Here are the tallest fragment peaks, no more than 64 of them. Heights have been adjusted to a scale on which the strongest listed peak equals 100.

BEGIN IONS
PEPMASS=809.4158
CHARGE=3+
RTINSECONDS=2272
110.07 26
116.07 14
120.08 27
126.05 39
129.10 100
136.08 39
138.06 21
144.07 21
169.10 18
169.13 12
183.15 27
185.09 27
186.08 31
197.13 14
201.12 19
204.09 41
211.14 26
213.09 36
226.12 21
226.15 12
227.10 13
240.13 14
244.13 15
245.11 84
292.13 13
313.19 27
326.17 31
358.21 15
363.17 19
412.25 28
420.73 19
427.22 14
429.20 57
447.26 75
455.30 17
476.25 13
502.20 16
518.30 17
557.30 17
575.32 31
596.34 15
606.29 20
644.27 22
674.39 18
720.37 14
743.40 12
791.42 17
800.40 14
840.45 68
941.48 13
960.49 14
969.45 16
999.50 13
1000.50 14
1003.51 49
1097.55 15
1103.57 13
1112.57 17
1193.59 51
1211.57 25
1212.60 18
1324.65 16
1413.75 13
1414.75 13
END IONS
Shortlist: {"DPITNCPLDKNIVYPSKVPSPE": 0.99}
Chemical formula: C108H172N26O35S
Precursor mass error: +2.3 ppm
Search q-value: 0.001
Protein: Uncharacterized protein LOC103523288 (LOC103523288, A0A1S3DS03)
Species: Diaphorina citri
Measured neutral mass: 2425.226 Da
Order taken from the database: D1-P2, N5-C6, P7-N11, S16-V18, P19-S20, P21-E22
Peak annotations: 136.08 is imm Y, 185.09 is a2, 213.09 is b2, 227.10 is y2-H2O, 245.11 is y2, 313.19 is internal PSK, 326.17 is b3, 412.25 is internal PSKV, 420.73 is y8²⁺, 427.22 is b4, 429.20 is y4, 476.25 is internal YPSK, 596.34 is internal PSKVPS, 606.29 is b11²⁺, 644.27 is b6, 743.40 is y7, 840.45 is y8, 941.48 is b17-NH3²⁺, 1000.50 is y18²⁺, 1003.51 is y9, 1211.57 is b11, 1324.65 is b12

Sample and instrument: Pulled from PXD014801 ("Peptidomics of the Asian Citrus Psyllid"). The origin of the sample is Diaphorina citri. Protease digestion: not performed. Note that the instrument was Orbitrap Fusion Lumos.